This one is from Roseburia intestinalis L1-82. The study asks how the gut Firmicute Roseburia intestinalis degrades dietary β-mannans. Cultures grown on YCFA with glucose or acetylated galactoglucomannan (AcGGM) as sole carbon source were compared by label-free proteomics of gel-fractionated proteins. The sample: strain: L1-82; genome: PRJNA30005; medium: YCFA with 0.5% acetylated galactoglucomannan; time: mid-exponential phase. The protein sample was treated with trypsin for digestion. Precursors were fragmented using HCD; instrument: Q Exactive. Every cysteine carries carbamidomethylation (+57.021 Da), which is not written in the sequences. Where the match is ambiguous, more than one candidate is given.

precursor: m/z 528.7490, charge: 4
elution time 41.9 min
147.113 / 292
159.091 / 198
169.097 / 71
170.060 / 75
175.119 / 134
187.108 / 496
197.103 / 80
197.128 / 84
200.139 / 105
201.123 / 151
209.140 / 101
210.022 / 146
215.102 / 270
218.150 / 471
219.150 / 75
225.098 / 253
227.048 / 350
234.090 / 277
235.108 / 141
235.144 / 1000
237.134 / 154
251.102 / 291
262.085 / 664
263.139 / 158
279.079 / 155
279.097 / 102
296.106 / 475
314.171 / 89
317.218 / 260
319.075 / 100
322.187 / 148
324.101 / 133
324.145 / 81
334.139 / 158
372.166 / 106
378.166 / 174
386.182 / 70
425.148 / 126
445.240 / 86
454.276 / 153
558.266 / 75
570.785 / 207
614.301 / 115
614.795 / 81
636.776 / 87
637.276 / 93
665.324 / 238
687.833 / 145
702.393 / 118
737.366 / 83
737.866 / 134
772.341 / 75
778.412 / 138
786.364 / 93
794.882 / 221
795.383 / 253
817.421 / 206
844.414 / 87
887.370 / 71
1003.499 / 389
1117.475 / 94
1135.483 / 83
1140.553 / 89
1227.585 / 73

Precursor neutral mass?
Result 2110.967 Da; calc: (m/z − 1.00728) × 4.

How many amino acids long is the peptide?
Number of residues: 17.

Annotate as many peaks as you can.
{"y(1)": 147.113, "y(2)": 218.150, "y(3)": 317.218, "y(4)": 454.276, "y(6)": 702.393, "y(7)": 817.421, "y(8)": 1003.499, "y(9)": 1140.553, "y(9)²⁺": 570.785, "y(10)": 1227.585, "y(10)²⁺": 614.301, "y(11)²⁺": 687.833, "y(12)²⁺": 737.366, "y(13)²⁺": 794.882, "y(14)²⁺": 844.414, "b(2)": 262.085, "b(3)": 425.148, "y(2)-H2O": 200.139, "y(2)-NH3": 201.123, "y(13)-NH3²⁺": 786.364, "a(2)": 234.090, "int. VDV": 314.171, "int. FSH": 372.166, "int. YVD": 378.166, "int. FTH": 386.182, "imm. W": 159.091, "y(12)²⁺ M+1": 737.866, "y(13)²⁺ M+1": 795.383}

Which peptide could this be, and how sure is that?
TCYVDVFSHWDFTHVAK (high)

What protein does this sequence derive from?
Uncharacterized protein (RIL182_02464, C7GH51), residues 188 to 204.

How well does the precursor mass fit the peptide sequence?
theoretical_mz=528.7466; error=+4.6 ppm.

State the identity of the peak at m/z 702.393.
The peak at m/z 702.393 is assigned to y(6), which represents the last 6 residues (FTHVAK), charge 1+.

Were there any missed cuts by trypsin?
None.